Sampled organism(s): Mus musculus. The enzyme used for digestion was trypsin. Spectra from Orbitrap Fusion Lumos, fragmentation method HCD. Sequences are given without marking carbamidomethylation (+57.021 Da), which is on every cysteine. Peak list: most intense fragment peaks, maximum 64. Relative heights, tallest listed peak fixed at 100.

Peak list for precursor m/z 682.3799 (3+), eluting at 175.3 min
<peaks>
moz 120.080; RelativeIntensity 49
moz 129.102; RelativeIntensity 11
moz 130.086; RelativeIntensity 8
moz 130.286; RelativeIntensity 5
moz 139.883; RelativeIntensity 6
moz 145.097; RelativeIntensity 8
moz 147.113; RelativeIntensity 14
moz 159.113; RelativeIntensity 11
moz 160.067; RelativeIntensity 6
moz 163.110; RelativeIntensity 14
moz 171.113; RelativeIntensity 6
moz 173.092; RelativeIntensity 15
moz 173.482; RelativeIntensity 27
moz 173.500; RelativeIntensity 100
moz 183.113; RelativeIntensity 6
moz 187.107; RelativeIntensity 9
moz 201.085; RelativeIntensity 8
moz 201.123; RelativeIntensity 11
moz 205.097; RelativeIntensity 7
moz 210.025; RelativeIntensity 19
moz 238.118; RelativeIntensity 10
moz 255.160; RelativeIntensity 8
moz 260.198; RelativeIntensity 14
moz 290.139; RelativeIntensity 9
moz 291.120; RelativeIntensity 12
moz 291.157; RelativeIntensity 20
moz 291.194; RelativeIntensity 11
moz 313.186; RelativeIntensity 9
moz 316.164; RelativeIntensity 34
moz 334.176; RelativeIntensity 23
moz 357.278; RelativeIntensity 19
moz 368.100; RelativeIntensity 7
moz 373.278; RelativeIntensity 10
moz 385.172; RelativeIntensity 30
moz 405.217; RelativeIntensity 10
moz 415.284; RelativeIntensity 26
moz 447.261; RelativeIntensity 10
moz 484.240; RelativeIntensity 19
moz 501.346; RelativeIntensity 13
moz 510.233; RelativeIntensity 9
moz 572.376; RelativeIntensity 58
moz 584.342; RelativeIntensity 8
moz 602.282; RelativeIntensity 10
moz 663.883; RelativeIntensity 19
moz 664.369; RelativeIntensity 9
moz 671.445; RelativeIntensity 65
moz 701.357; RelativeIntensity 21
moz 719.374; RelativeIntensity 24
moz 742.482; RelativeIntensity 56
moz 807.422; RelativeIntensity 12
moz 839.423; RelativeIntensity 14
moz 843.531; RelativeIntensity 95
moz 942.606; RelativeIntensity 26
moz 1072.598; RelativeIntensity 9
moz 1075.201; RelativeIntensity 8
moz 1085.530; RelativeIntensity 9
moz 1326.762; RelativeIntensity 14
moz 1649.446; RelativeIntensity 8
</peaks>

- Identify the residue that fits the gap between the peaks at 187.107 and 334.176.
  Observed difference: 147.069. Matching residue: phenylalanine (F). Residue mass: 147.068.

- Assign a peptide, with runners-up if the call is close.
  VSFLGSQPSAEVTAVAQLLK 0.99

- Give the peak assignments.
  imm(F)	120.08
y1-H2O	129.10
y1-NH3	130.09
internal-TA-CO	145.10
y1	147.11
a2	159.11
internal-LG	171.11
internal-TA	173.09
internal-VT-H2O	183.11
b2	187.11
internal-AE	201.09
internal-VT	201.12
y2	260.20
internal-AQL	313.19
b3-H2O	316.16
b3	334.18
y3	373.28
internal-PSAE	385.17
internal-SFLG	405.22
b4	447.26
internal-PSAEV	484.24
y4	501.35
y5	572.38
y13++	663.88
y6	671.45
b7-H2O	701.36
b7	719.37
y7	742.48
y8	843.53
y9	942.61
b11-H2O	1085.53
y13	1326.76

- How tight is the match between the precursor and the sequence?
  Since the calculated m/z is 682.3808, the error works out to -1.3 ppm.

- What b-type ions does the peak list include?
  b2, b3, b4 and b7.

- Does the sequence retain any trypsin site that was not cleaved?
  It has none.

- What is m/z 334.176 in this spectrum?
  m/z 334.176 is labelled b3, which refers to the first 3 residues (VSF), charge 1+.